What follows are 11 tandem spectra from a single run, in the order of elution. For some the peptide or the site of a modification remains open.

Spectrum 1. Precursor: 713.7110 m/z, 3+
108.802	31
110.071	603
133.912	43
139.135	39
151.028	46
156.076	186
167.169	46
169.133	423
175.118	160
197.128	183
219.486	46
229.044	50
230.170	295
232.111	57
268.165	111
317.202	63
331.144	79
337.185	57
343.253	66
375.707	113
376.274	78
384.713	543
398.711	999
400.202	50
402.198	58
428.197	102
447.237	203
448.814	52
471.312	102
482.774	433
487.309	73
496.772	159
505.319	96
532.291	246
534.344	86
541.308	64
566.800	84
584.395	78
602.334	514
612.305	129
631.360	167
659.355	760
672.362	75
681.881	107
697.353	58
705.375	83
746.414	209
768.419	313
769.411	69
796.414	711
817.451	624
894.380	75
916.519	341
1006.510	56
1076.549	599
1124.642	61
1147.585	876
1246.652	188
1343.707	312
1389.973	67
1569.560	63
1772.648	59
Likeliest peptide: (+229.16)-SIGN(+0.98)GHPVAC(+57.02)VATTQAVAR
Est. probability: 0.99
Alternatives: none
Assignments:
mz,ion
110.07,Imm-H
169.13,int(PV-CO)
175.12,y1
197.13,int(PV)
230.17,cleaved tag
268.17,int(PVA)
317.20,b1
331.14,int(VAC(+57.02))
398.71,b6++
402.20,int(ATTQ)
428.20,int(PVAC(+57.02))
447.24,b7++
487.31,b3
496.77,b8++
532.29,b9++
602.33,b4
612.31,b10++
631.36,a5
659.36,b5
672.36,y13++
697.35,b12++
746.41,y7
768.42,a6
796.41,b6
817.45,y8
916.52,y9
1076.55,y10
1147.59,y11
1246.65,y12
1343.71,y13

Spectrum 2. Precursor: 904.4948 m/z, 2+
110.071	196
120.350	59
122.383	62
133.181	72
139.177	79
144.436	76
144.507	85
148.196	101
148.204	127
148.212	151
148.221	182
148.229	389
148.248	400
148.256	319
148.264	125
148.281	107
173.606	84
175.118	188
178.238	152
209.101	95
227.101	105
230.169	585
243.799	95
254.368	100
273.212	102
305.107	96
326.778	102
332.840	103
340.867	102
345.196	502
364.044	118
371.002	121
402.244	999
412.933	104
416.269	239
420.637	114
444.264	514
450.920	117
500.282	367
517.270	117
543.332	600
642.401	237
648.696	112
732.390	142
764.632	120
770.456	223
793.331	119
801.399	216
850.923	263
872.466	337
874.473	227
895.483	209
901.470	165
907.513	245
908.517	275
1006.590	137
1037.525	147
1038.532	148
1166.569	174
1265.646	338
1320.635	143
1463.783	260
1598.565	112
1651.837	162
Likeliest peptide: (+229.16)-DVVVQHVHFDGLGR via the M+1 peak
Est. probability: 0.99
Alternatives: none
Assignments:
mz,ion
110.07,Imm-H
175.12,y1
230.17,cleaved tag
345.20,b1
402.24,y4
416.27,a2
444.26,b2
517.27,y5
543.33,b3
642.40,b4
770.46,b5
801.40,y7
895.48,precursor-NH3++
907.51,b6
908.52,b6 isotope
1006.59,b7
1037.53,y9
1038.53,y9 isotope

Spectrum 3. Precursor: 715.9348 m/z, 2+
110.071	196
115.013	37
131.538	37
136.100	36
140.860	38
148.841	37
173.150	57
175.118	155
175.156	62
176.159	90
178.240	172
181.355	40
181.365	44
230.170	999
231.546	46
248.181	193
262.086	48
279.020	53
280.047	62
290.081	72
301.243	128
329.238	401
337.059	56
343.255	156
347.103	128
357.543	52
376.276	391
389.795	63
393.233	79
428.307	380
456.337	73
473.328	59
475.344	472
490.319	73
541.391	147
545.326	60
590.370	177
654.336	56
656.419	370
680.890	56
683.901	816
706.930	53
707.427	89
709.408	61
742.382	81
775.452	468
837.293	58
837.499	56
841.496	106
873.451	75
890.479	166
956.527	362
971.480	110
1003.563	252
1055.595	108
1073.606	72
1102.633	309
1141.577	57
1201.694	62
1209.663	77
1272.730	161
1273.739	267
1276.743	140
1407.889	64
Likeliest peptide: (+229.16)-VVIN(+0.98)GQDVK(+229.16)
Est. probability: 0.99
Alternatives: none
Assignments:
mz,ion
230.17,cleaved tag
301.24,a1
329.24,b1
376.28,y1
428.31,b2
475.34,y2
541.39,b3
590.37,y3
656.42,b4
706.93,precursor-H2O++
707.43,precursor-NH3++
775.45,y5
841.50,b6
873.45,y6-NH3
890.48,y6
956.53,b7
1003.56,y7
1055.60,b8
1102.63,y8

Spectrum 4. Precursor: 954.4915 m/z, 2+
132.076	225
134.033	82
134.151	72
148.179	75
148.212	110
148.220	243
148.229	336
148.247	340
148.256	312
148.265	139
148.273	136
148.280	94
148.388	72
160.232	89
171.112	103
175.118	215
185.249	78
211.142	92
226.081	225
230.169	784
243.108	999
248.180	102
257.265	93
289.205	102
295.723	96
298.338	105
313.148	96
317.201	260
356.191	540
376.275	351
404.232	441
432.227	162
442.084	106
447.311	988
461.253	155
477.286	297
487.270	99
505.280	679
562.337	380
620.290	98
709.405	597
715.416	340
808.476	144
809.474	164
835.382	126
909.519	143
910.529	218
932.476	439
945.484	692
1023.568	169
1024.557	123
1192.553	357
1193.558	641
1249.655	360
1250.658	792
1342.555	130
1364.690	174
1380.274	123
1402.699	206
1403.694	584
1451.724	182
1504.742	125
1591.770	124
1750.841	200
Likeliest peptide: (+229.16)-SSTPLPTISSSAENMR via the M+1 peak
Est. probability: 0.85
Alternatives: none
Assignments:
mz,ion
175.12,y1
230.17,cleaved tag
289.21,a1
317.20,b1
404.23,b2
477.29,a3
487.27,b3-H2O
505.28,b3
715.42,b5
1192.55,y11
1193.56,y11 isotope
1402.70,y13
1403.69,y13 isotope

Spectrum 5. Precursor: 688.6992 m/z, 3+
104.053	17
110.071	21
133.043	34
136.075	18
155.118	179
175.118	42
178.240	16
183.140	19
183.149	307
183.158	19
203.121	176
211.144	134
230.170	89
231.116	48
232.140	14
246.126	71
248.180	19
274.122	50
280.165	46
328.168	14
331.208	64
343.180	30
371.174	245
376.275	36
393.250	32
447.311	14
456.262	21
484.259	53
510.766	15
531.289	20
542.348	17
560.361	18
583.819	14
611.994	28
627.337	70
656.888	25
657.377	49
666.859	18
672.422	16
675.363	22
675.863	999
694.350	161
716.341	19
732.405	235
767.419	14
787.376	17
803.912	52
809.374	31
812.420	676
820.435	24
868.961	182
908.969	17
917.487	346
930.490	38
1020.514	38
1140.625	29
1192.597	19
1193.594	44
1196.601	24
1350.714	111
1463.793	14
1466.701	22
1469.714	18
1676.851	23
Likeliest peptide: VMPIC(+57.02)LPSK(+229.16)DYAEVGR
Est. probability: 0.99
Alternatives: none
Assignments:
mz,ion
104.05,Imm-M
133.04,Imm-C(cam)
136.08,Imm-Y
175.12,y1
183.15,int(PI-CO)
203.12,a2
211.14,int(PI)
230.17,cleaved tag
231.12,b2
232.14,y2
246.13,int(IC(+57.02)-CO)
274.12,int(IC(+57.02))
328.17,b3
331.21,y3
371.17,int(PIC(+57.02))
484.26,int(PIC(+57.02)L)
531.29,y5
542.35,int(PSK(+229.16))
583.82,y8++
611.99,y14+++
627.34,y9++
657.38,int(PSK(+229.16)D)
666.86,y10-H2O++
675.86,y10++
694.35,y6
732.41,y11++
803.91,y12-NH3++
809.37,y7
812.42,y12++
820.44,int(PSK(+229.16)DY)
868.96,y13++
908.97,y14-NH3++
917.49,y14++
1350.71,y10
1463.79,y11

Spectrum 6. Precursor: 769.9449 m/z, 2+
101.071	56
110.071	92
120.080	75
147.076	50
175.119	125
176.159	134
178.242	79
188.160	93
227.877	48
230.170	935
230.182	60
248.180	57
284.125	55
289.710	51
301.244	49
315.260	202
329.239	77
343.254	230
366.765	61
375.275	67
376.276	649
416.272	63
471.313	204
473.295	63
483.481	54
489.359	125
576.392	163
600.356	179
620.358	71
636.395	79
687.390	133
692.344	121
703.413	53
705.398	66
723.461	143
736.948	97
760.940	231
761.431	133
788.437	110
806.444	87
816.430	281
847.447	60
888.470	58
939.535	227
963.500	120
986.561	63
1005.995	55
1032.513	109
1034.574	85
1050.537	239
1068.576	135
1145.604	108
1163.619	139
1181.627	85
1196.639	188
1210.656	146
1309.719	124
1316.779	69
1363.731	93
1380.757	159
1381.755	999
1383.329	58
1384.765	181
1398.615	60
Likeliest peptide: (+229.16)-LQESEFSIK(+229.16)
Est. probability: 0.99
Alternatives: none
Assignments:
mz,ion
101.07,Imm-Q
120.08,Imm-F
230.17,cleaved tag
315.26,a1
343.25,b1
376.28,y1
471.31,b2
489.36,y2
576.39,y3
600.36,b3
687.39,b4
723.46,y4
760.94,precursor-H2O++
761.43,precursor-NH3++
788.44,a5
816.43,b5
939.54,y6
963.50,b6
1032.51,b7-H2O
1050.54,b7
1068.58,y7
1145.60,b8-H2O
1163.62,b8
1196.64,y8

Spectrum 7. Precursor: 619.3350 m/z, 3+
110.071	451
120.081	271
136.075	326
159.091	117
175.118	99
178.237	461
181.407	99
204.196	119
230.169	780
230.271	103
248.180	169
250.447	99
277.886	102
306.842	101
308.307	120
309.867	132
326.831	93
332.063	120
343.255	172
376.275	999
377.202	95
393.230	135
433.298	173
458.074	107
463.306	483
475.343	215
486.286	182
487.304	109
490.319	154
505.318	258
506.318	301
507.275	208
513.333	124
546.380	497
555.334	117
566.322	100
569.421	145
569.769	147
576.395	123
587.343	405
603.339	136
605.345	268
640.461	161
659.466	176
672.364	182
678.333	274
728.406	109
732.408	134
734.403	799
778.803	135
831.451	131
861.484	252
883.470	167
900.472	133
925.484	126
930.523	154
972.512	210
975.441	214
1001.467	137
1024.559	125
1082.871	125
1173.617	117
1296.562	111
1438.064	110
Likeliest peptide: (+229.16)-YNINPVSM(+15.99)DISK(+229.16) via the M+1 peak
Est. probability: 0.90
Alternatives: none
Assignments:
mz,ion
136.08,Imm-Y
230.17,cleaved tag
376.28,y1
393.23,b1
463.31,y2
507.28,b2
576.40,y3
734.40,b4
831.45,b5
861.48,y6-CH4SO
925.48,y6
930.52,b6
1024.56,y7

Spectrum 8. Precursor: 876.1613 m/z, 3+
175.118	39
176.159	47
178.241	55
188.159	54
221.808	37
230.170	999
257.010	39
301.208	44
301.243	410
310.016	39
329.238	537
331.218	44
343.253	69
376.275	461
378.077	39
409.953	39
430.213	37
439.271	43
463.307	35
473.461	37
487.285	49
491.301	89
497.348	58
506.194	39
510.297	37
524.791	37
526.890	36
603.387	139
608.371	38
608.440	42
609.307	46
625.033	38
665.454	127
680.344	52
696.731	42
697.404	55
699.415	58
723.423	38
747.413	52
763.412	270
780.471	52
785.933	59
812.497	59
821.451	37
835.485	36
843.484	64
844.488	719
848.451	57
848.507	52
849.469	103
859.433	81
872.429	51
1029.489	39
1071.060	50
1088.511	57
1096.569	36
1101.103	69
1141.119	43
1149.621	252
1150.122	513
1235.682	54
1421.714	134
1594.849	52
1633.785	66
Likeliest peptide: (+229.16)-VPPIK(+229.16)PN(+0.98)AGEESVMNLDK(+229.16)
Est. probability: 0.75
Alternatives: none
Assignments:
mz,ion
230.17,cleaved tag
301.24,a1
329.24,b1
376.28,y1
491.30,y2
497.35,b5++
603.39,b7++
665.45,int(PPIK(+229.16))
723.42,b10-NH3++
849.47,y5
1101.10,y16++
1141.12,y17-NH3++
1149.62,y17++
1150.12,y17++ isotope
1421.71,y11
1633.79,y13

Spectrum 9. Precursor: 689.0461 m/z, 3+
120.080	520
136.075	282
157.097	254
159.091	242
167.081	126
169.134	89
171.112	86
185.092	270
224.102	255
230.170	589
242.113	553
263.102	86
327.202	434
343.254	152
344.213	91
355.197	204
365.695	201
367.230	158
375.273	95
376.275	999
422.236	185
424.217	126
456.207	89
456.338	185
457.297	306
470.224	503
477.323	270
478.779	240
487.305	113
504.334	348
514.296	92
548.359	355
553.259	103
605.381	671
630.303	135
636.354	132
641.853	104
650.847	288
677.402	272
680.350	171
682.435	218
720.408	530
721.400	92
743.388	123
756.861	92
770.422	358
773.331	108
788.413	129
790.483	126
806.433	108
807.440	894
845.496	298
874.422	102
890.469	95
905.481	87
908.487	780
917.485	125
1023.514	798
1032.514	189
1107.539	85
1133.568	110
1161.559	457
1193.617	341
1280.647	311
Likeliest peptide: (+229.16)-NLPTDFDEILEATK(+229.16) via the M+1 peak
Est. probability: 0.99
Alternatives: none
Assignments:
mz,ion
120.08,Imm-F
230.17,cleaved tag
344.21,b1
376.28,y1
457.30,b2
477.32,y2
548.36,y3
677.40,y4
770.42,b5
790.48,y5
917.49,b6
1032.51,b7
1133.57,a8
1161.56,b8

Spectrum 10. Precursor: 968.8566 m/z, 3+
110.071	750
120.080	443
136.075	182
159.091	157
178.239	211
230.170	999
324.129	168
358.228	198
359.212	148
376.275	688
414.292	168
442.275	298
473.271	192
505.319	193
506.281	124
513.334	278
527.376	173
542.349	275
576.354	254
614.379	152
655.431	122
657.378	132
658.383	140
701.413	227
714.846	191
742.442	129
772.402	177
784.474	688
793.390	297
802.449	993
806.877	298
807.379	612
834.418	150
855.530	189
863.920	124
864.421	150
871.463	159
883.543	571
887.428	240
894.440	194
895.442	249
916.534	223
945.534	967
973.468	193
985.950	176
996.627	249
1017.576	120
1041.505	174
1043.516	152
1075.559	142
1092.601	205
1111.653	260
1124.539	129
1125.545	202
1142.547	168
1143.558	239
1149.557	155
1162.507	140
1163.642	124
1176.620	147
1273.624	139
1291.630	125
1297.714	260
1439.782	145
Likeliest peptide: (+229.16)-AILQEVLDADLSNEAFPFSTHK(+229.16) via the M+1 peak
Est. probability: 0.99
Alternatives: none
Assignments:
mz,ion
110.07,Imm-H
120.08,Imm-F
230.17,cleaved tag
376.28,y1
414.29,b2
473.27,y6++
513.33,y2
527.38,b3
614.38,y3
655.43,b4
701.41,y4
784.47,b5
883.54,b6
945.53,y6
996.63,b7
1092.60,y7
1111.65,b8
1163.64,y8
1297.71,b10

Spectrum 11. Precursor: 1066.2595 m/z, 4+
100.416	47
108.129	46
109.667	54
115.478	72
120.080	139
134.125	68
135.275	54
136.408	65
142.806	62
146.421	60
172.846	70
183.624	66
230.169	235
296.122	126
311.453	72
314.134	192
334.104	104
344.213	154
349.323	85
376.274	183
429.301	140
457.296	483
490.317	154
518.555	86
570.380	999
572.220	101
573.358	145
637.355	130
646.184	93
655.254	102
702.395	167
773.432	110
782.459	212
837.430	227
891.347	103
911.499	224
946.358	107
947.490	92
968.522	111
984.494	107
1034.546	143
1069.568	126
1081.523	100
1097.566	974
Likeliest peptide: (+229.16)-NILPDEGEPTDEETTGDISDSMDFVLLNFAEM(+15.99)NK(+229.16) via the M+1 peak
Est. probability: 0.90
Alternatives: none
Assignments:
mz,ion
120.08,Imm-F
230.17,cleaved tag
296.12,int(PTD-H2O)
314.13,int(PTD)
334.10,int(DSM)
344.21,b1
376.27,y1
429.30,a2
457.30,b2
490.32,y2
570.38,b3
572.22,int(PTDEE)
573.36,y3-CH4SO
637.36,y3
702.40,y4-CH4SO
773.43,y5-CH4SO
782.46,b5
837.43,y5
911.50,b6
968.52,b7
984.49,y6
1034.55,y7-CH4SO
1069.57,a8
1081.52,y7-NH3
1097.57,b8

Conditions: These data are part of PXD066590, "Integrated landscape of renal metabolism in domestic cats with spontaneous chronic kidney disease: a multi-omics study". Organism of origin: Felis catus. Tissue bead-beaten in RIPA, spiked with beta-lactoglobulin, reduced, alkylated, acetone precipitated, trypsin/Lys-C digested, TMT 6-plex labelled, pooled, RP and SCX cleaned; nanoLC-MS/MS on Orbitrap Fusion Lumos, three injections per TMT set. Sample conditions: material: kidney cortex. The digest was prepared with trypsin. The instrument used was Orbitrap Fusion Lumos.